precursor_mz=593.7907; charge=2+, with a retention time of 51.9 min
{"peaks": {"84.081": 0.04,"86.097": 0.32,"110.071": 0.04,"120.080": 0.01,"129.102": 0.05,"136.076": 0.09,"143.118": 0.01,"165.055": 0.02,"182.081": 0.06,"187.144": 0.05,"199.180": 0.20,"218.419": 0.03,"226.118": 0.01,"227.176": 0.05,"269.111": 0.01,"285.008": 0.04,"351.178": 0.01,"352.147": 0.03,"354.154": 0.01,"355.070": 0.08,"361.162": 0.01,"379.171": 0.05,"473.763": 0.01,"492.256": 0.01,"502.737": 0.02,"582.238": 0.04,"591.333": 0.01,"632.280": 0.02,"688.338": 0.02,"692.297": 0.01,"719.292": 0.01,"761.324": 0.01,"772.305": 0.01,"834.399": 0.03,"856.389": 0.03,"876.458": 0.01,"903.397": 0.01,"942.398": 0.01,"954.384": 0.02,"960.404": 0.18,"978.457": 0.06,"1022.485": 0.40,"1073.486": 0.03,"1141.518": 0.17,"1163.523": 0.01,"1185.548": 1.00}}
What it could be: {"ILGPSHPDTSY": "very strong"}
Mods: none | Calculated mass: 1185.5666 Da | Error: +0.2 ppm | Matched intensity: 34%
Ion assignments:
imm. L/I: 86.097
imm. H: 110.071
imm. Y: 136.076
y1: 182.081
a2: 199.180
b2: 227.176
y2: 269.111
y3-18: 352.147
GPSH internal: 379.171
y5: 582.238
y6: 719.292
y8: 903.397
y9-18: 942.398
y9: 960.404
y10: 1073.486

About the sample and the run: Organism: Homo sapiens. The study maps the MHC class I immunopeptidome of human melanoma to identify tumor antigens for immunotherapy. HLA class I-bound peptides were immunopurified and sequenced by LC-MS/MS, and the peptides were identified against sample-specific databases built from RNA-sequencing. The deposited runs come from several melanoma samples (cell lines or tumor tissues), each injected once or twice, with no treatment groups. Proteolytic digestion was not part of the sample preparation. Instrument used: orbitrap.